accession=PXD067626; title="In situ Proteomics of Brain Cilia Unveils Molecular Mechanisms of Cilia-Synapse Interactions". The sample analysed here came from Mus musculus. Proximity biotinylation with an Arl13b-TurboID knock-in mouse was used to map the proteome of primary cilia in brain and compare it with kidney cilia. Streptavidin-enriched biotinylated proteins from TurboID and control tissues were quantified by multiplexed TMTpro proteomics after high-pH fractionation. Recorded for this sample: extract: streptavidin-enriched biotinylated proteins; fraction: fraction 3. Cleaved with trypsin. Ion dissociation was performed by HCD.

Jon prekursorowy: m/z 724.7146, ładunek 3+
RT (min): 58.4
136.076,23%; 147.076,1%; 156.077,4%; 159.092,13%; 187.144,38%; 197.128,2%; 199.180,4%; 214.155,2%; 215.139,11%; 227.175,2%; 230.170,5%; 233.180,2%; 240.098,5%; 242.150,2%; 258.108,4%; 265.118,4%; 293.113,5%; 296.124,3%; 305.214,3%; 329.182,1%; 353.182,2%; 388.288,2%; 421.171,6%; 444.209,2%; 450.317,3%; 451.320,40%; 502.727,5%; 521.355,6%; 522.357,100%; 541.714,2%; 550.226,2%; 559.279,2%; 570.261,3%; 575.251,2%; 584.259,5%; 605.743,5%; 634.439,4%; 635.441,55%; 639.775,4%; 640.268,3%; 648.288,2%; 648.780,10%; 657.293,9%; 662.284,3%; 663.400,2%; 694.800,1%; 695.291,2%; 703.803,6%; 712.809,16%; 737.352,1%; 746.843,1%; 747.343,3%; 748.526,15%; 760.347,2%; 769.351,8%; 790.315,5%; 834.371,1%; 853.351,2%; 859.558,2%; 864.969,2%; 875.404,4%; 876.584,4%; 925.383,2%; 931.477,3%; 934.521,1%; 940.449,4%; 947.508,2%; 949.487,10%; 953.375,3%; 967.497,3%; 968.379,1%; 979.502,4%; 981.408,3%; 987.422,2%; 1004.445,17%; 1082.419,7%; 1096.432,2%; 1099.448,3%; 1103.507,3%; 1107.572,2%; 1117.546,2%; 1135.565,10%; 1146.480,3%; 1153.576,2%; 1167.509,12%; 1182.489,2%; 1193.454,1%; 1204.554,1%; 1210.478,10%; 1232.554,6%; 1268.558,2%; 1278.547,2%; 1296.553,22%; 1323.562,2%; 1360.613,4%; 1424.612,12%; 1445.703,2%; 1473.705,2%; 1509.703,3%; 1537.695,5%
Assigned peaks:
- 136.076: imm. Y
- 187.144: a2
- 197.128: b2-H2O
- 199.180: internal-LI-CO
- 214.155: internal-QL-CO
- 215.139: b2
- 227.175: internal-LI
- 240.098: internal-QE-H2O
- 242.150: internal-QL
- 258.108: internal-QE
- 265.118: internal-EY-CO
- 293.113: internal-EY
- 305.214: cleaved tag
- 329.182: b3
- 421.171: internal-QEY
- 444.209: b4
- 451.320: y1
- 502.727: b8²⁺
- 522.357: y2
- 575.251: b9-H2O²⁺
- 584.259: b9²⁺
- 635.441: y3
- 639.775: b10-H2O²⁺
- 640.268: b10-NH3²⁺
- 648.780: b10²⁺
- 703.803: b11-H2O²⁺
- 712.809: b11²⁺
- 747.343: b6
- 748.526: y4
- 760.347: b12-H2O²⁺
- 769.351: b12²⁺
- 859.558: y5-NH3
- 864.969: y11²⁺
- 875.404: b7
- 876.584: y5
- 940.449: b8-CH4SO
- 947.508: y13-CH4SO²⁺
- 979.502: y13²⁺
- 987.422: b8-NH3
- 1004.445: b8
- 1103.507: b9-CH4SO
- 1167.509: b9
- 1232.554: b10-CH4SO
- 1268.558: a10
- 1278.547: b10-H2O
- 1296.553: b10
- 1360.613: b11-CH4SO
- 1424.612: b11
- 1473.705: b12-CH4SO
- 1509.703: a12
- 1537.695: b12
Top candidate: TLNDM[Oxidation]RQEYEQLIAK[TMTpro] (99%)
PTMs: oxidation on M5 and a TMTpro tag on K15
Molecular formula: C87[13C]7H155N23[15N]2O31S
Precursor mass error: +0.1 ppm
Matched intensity: 75%
Backbone bonds with an ion: 12 of 14
Taxon: Homo sapiens
Order not fixed by the main ion series: T1-L2, M5-R6